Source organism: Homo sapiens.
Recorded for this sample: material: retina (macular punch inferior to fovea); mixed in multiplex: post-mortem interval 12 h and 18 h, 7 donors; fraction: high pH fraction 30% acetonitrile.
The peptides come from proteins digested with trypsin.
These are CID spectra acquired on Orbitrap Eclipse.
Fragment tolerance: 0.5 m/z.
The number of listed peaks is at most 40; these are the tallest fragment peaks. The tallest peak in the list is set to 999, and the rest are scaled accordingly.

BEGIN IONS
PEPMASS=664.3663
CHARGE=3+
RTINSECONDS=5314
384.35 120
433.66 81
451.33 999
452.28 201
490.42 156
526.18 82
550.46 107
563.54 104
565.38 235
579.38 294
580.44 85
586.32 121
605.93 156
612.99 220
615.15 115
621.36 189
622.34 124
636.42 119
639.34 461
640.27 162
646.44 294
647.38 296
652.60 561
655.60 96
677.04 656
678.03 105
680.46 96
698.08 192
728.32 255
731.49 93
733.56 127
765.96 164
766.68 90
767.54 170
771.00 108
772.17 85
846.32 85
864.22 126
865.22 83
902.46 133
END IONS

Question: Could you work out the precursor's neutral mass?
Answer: It is 1990.077 Da, since (m/z − 1.00728) × 3 gives that value.

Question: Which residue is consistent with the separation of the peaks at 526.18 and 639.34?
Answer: The gap equals 113.16 and corresponds to leucine or isoleucine (L/I), which has a residue mass of 113.08.

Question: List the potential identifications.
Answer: TYNFLPEFLVSTQK(+304.21), very strong

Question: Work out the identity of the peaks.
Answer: 451.33 -> y1+ +K(+304.21), 579.38 -> y2+ +Q, 680.46 -> y3+ +T, 767.54 -> y4+ +S, 384.35 -> y4++, 490.42 -> y6++ +LV, 677.04 -> y9++ +PEF, 733.56 -> y10++ +L, 864.22 -> y12++ +NF, 526.18 -> b4+, 639.34 -> b5+ +L, 563.54 -> b9++, 612.99 -> b10++ +V, 771.00 -> b13++ +STQ, 621.36 -> b5-H2O+, 452.28 -> y1+ iso1, 580.44 -> y2+ iso1, 640.27 -> b5+ iso1

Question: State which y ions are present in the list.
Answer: y1, y2, y3, y4, y6, y9, y10 and y12.

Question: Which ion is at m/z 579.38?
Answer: What appears at m/z 579.38 is y2+, namely the last 2 residues (QK), charge 1+.

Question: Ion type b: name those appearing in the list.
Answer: b4, b5, b9, b10 and b13.

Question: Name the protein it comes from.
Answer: Leukocyte elastase inhibitor (SERPINB1, P30740), residues 97 to 110.